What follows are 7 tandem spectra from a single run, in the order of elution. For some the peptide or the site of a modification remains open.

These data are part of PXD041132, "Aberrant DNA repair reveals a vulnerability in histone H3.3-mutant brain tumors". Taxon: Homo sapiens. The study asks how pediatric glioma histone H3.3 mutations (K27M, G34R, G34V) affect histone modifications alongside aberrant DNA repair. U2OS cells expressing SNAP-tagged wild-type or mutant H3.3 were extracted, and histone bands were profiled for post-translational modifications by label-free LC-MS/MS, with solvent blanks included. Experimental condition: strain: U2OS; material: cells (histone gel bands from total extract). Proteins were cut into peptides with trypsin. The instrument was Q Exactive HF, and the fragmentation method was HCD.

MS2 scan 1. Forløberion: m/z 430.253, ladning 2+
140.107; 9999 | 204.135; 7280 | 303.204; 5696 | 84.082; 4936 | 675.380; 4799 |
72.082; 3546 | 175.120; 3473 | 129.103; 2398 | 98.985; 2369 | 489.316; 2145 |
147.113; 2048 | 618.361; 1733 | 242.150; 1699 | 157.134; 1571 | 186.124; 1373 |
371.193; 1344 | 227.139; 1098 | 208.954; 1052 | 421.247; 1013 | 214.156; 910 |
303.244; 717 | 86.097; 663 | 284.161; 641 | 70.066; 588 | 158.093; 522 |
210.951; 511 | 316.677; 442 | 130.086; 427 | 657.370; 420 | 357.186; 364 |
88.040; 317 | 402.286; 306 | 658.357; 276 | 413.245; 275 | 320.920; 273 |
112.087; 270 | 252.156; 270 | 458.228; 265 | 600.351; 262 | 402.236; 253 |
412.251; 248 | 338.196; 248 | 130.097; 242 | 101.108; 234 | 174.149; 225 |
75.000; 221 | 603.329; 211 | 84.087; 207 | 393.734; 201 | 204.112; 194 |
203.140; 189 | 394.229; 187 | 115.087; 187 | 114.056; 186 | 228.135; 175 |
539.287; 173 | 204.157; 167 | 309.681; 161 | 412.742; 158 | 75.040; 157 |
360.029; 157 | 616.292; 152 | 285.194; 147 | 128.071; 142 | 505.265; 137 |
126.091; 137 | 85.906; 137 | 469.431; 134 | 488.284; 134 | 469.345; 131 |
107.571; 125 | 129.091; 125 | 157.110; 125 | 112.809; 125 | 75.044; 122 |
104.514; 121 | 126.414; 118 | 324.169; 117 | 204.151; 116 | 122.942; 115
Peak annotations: [(72.08, "immonium V"), (84.08, "immonium K-NH3"), (101.11, "immonium K"), (112.09, "immonium R-NH3"), (157.11, "y(1)-H2O"), (157.13, "a(1)"), (158.09, "y(1)-NH3"), (175.12, "y(1)"), (214.16, "a(2)"), (242.15, "b(2)"), (309.68, "y(5)++"), (338.20, "y(6)++"), (371.19, "b(3)"), (402.29, "y(3)"), (421.25, "parent-H2O++"), (458.23, "b(4)"), (489.32, "y(4)"), (539.29, "b(5)-H2O"), (600.35, "y(5)-H2O"), (618.36, "y(5)"), (657.37, "y(6)-H2O"), (658.36, "y(6)-NH3"), (675.38, "y(6)")]
Peptide: K(prop)GESVKR [highly likely, 90%]
Formula: C36H66N12O12; Protein's organism: Homo sapiens

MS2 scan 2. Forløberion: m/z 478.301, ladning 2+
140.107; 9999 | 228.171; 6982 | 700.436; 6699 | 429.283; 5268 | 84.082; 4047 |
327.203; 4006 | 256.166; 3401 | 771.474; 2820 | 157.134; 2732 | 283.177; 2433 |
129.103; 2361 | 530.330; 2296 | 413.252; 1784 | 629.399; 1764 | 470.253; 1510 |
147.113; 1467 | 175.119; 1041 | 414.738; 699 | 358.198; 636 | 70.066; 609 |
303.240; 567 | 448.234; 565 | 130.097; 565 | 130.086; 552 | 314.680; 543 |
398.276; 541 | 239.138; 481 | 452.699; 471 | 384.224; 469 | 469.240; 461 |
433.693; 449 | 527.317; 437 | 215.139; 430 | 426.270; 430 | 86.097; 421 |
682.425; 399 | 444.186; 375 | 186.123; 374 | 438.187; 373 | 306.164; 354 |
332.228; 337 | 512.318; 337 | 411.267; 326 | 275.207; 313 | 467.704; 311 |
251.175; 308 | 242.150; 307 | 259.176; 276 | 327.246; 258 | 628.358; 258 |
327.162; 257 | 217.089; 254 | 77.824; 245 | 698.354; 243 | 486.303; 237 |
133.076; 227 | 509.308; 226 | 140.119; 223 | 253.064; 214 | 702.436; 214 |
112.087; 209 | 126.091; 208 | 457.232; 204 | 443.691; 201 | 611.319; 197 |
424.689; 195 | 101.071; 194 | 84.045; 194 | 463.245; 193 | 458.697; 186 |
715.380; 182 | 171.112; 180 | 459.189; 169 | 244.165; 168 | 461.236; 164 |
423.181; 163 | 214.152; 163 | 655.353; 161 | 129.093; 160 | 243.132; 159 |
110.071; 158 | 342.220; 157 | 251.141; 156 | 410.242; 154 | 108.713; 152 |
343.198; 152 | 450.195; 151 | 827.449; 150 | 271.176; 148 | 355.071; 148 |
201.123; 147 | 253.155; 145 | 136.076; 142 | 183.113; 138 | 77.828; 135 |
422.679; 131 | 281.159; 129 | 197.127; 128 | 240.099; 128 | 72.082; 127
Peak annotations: [(70.07, "immonium P"), (72.08, "immonium V"), (84.08, "immonium K-NH3"), (129.10, "y(1)-H2O"), (130.09, "y(1)-NH3"), (147.11, "y(1)"), (157.13, "a(1)"), (171.11, "internal-AV"), (183.11, "internal-VT-H2O"), (186.12, "internal-GK"), (201.12, "internal-VT"), (228.17, "a(2)"), (239.14, "b(2)-NH3"), (242.15, "internal-AAV"), (256.17, "b(2)"), (275.21, "y(2)"), (283.18, "internal-PGK"), (327.20, "b(3)"), (332.23, "y(3)"), (343.20, "internal-AAVT"), (384.22, "internal-TPGK"), (398.28, "a(4)"), (426.27, "b(4)"), (429.28, "y(4)"), (509.31, "b(5)-H2O"), (512.32, "y(5)-H2O"), (527.32, "b(5)"), (530.33, "y(5)"), (629.40, "y(6)"), (682.43, "y(7)-H2O"), (700.44, "y(7)"), (771.47, "y(8)")]
Peptide: K(prop)AAVTPGKK [highly likely, 90%]
Formula: C43H78N12O12; Protein's organism: Homo sapiens

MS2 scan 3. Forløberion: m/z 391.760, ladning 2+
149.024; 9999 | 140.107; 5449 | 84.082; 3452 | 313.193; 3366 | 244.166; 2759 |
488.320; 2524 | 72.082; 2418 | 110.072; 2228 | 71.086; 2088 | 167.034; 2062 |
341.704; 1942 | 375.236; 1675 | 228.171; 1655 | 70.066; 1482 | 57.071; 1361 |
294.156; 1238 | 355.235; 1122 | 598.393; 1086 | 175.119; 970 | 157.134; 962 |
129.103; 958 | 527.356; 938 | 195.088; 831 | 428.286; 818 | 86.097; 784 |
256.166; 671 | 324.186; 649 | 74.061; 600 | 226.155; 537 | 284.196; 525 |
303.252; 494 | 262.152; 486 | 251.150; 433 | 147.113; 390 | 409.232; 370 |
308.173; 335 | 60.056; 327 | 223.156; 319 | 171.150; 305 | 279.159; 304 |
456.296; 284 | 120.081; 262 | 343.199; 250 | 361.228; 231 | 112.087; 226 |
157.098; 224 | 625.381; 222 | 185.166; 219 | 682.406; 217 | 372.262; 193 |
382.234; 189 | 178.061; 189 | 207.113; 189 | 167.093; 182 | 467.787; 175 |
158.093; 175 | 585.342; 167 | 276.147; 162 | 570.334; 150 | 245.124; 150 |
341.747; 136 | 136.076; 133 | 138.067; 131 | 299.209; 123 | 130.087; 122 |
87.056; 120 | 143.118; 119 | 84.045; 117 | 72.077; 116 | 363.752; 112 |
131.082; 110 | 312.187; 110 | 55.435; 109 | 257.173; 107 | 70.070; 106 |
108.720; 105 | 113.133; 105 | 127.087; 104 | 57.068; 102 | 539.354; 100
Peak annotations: [(70.07, "immonium P"), (72.08, "immonium V"), (84.08, "immonium K-NH3"), (86.10, "immonium L/I"), (129.10, "y(1)-H2O"), (130.09, "y(1)-NH3"), (147.11, "y(1)"), (157.13, "a(1)"), (226.16, "y(2)-H2O"), (244.17, "y(2)"), (284.20, "b(2)"), (355.24, "b(3)"), (428.29, "y(4)"), (539.35, "b(5)"), (598.39, "y(6)")]
Peptide: K(prop)VAALPK [more likely than not, 65%]

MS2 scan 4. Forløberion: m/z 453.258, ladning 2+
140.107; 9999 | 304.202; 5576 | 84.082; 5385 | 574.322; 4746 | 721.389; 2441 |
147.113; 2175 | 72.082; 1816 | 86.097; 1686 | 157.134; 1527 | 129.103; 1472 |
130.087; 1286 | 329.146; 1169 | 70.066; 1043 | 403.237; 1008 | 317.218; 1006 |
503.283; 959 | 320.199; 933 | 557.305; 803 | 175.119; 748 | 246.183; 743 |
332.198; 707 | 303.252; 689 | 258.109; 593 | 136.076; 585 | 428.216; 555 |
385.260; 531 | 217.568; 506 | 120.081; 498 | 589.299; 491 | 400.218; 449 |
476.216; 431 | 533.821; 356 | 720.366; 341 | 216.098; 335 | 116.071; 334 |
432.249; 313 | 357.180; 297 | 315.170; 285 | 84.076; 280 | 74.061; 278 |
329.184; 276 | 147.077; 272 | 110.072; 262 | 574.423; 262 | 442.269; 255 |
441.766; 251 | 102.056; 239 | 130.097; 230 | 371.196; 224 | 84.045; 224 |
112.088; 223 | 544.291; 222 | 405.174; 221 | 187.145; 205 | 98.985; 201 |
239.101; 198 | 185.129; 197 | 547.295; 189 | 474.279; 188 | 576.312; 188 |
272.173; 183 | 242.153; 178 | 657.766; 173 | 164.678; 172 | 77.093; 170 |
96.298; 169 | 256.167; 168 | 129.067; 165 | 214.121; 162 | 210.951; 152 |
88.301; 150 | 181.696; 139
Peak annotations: [(72.08, "immonium V"), (84.08, "immonium K-NH3"), (120.08, "immonium F"), (129.10, "y(1)-H2O"), (130.09, "y(1)-NH3"), (147.11, "y(1)"), (157.13, "a(1)"), (246.18, "y(2)"), (258.11, "internal-AAD"), (304.20, "a(2)"), (315.17, "b(2)-NH3"), (317.22, "y(3)"), (329.15, "internal-AADA"), (332.20, "b(2)"), (357.18, "internal-ADAV"), (403.24, "b(3)"), (432.25, "y(4)"), (503.28, "y(5)"), (574.32, "y(6)"), (589.30, "b(5)"), (721.39, "y(7)")]
Peptide: K(prop)FAADAVK [highly likely, 85%]
Formula: C42H68N10O12; Protein's organism: Homo sapiens

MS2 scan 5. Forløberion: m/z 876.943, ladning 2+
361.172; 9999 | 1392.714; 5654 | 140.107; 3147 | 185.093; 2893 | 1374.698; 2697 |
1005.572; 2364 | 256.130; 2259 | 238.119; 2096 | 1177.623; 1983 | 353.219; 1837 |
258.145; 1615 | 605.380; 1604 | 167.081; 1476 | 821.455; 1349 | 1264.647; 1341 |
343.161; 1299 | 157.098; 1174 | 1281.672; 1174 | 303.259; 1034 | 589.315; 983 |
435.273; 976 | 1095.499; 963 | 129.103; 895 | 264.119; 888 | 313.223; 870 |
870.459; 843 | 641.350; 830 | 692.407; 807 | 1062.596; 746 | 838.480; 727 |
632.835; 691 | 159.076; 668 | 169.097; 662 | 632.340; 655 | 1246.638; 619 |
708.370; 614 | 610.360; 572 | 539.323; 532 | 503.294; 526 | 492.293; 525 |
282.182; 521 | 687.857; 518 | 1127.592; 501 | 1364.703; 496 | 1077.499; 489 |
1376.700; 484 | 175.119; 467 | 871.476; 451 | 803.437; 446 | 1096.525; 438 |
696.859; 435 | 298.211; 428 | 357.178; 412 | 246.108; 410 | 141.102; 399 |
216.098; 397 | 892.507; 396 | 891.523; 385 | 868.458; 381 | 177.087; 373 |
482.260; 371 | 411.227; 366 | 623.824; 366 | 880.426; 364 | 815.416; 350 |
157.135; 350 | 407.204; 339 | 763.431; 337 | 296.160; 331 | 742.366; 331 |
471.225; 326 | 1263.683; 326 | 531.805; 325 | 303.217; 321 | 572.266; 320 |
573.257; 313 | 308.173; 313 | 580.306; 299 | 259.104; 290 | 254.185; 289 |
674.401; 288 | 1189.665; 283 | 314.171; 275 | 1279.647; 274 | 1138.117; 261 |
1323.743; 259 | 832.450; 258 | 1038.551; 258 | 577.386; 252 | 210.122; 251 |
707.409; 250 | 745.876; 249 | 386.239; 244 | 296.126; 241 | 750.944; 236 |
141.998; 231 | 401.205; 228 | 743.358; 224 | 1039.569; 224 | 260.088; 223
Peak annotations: [(157.10, "internal-PS-CO"), (159.08, "y(2)-H2O"), (167.08, "internal-PS-H2O"), (177.09, "y(2)"), (185.09, "internal-PS"), (216.10, "internal-SQ"), (238.12, "internal-PSA-H2O"), (246.11, "y(3)-H2O"), (256.13, "internal-PSA"), (258.15, "internal-GLS"), (260.09, "internal-GDS"), (264.12, "y(3)"), (296.16, "internal-EK(prop)-H2O"), (298.21, "b(2)"), (308.17, "internal-HGL"), (314.17, "internal-EK(prop)"), (343.16, "y(4)-H2O"), (357.18, "internal-K(prop)GD"), (361.17, "y(4)"), (401.21, "internal-SEK(prop)"), (435.27, "b(3)"), (471.23, "y(5)-H2O"), (492.29, "b(4)"), (503.29, "b(8)++"), (531.81, "b(9)++"), (577.39, "a(5)"), (580.31, "b(10)-H2O++"), (589.32, "b(10)++"), (605.38, "b(5)"), (623.82, "b(11)-H2O++"), (632.84, "b(11)++"), (674.40, "b(6)-H2O"), (687.86, "b(12)-H2O++"), (692.41, "b(6)"), (696.86, "b(12)++"), (803.44, "b(7)-H2O"), (815.42, "b(15)-H2O++"), (821.46, "b(7)"), (1005.57, "b(8)"), (1062.60, "b(9)"), (1177.62, "b(10)"), (1246.64, "b(11)-H2O"), (1264.65, "b(11)"), (1374.70, "b(12)-H2O"), (1392.71, "b(12)")]
Peptide: IK(prop)HGLSEK(prop)GDSQPSAS [highly likely, 90%]
Formula: C74H121N21O28; Protein's organism: Homo sapiens

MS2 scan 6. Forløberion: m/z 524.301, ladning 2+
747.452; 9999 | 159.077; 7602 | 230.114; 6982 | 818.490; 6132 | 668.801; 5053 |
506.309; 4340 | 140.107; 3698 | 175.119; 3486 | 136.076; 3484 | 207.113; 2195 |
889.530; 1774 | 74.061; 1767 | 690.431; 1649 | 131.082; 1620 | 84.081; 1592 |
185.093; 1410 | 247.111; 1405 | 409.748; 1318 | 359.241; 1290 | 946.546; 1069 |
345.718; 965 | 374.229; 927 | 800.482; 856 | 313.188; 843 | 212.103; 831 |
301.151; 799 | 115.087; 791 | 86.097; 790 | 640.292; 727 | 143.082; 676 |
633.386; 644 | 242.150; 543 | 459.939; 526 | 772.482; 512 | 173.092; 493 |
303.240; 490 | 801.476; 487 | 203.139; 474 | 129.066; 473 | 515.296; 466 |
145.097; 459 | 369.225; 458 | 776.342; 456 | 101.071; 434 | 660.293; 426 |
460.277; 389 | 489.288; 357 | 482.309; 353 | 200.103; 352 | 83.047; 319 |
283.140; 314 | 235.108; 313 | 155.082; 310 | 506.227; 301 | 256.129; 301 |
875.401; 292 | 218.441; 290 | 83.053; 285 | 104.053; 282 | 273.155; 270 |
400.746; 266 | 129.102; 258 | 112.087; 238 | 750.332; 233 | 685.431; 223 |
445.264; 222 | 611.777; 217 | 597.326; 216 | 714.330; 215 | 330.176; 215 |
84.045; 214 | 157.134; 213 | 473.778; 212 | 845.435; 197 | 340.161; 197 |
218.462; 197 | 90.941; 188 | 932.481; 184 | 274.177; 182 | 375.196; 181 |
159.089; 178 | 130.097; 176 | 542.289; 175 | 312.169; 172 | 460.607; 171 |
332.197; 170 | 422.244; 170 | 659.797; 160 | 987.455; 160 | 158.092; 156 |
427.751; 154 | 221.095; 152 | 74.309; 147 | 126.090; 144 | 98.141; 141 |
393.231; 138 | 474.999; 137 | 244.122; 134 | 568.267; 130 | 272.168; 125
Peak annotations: [(74.06, "a(1)"), (101.07, "internal-GA-CO"), (112.09, "immonium R-NH3"), (115.09, "internal-AA-CO"), (129.07, "internal-GA"), (131.08, "a(2)"), (143.08, "internal-AA"), (158.09, "y(1)-NH3"), (159.08, "b(2)"), (175.12, "y(1)"), (200.10, "internal-GAA"), (212.10, "b(3)-H2O"), (230.11, "b(3)"), (242.15, "internal-GK(prop)"), (273.16, "a(4)"), (283.14, "b(4)-H2O"), (301.15, "b(4)"), (313.19, "internal-AGK(prop)"), (332.20, "internal-K(prop)F"), (340.16, "b(5)-H2O"), (345.72, "y(4)++"), (359.24, "y(2)"), (374.23, "y(5)++"), (409.75, "y(6)++"), (445.26, "y(7)++"), (473.78, "y(8)++"), (506.31, "y(3)"), (515.30, "parent-H2O++"), (542.29, "b(6)"), (690.43, "y(4)"), (747.45, "y(5)"), (818.49, "y(6)"), (889.53, "y(7)"), (946.55, "y(8)")]
Peptide: TGAAGK(prop)FK(prop)R [highly likely, 90%]
Formula: C47H78N14O13; Protein's organism: Homo sapiens

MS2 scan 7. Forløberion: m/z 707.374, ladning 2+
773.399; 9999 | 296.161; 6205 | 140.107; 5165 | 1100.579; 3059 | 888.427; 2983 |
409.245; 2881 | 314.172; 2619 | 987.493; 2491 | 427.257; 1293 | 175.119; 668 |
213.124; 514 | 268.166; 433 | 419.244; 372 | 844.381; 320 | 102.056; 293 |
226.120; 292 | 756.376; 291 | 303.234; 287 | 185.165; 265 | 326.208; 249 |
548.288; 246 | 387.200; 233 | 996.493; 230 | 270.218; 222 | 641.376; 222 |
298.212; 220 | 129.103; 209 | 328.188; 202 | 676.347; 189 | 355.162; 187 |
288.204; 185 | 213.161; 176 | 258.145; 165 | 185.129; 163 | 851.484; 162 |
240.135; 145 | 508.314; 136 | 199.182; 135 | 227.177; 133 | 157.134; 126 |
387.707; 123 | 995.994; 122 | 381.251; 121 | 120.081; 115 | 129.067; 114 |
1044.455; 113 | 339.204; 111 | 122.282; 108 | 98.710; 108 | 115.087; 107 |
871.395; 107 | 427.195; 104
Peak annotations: [(102.06, "a(1)"), (175.12, "y(1)"), (185.17, "internal-LV-CO"), (213.16, "internal-LV"), (226.12, "internal-PQ"), (270.22, "internal-K(prop)L-CO"), (288.20, "y(2)"), (296.16, "b(2)-H2O"), (298.21, "internal-K(prop)L"), (314.17, "b(2)"), (328.19, "internal-LVD"), (355.16, "internal-PQE"), (387.20, "y(6)++"), (409.25, "b(3)-H2O"), (419.24, "y(3)"), (427.26, "b(3)"), (508.31, "b(4)-H2O"), (548.29, "y(4)"), (676.35, "y(5)"), (756.38, "y(6)-NH3"), (773.40, "y(6)"), (871.40, "y(7)-NH3"), (888.43, "y(7)"), (987.49, "y(8)"), (1100.58, "y(9)")]
Peptide: EK(prop)LVDPQEMLR [highly likely, 90%]
Formula: C61H104N16O20S; Protein's organism: Homo sapiens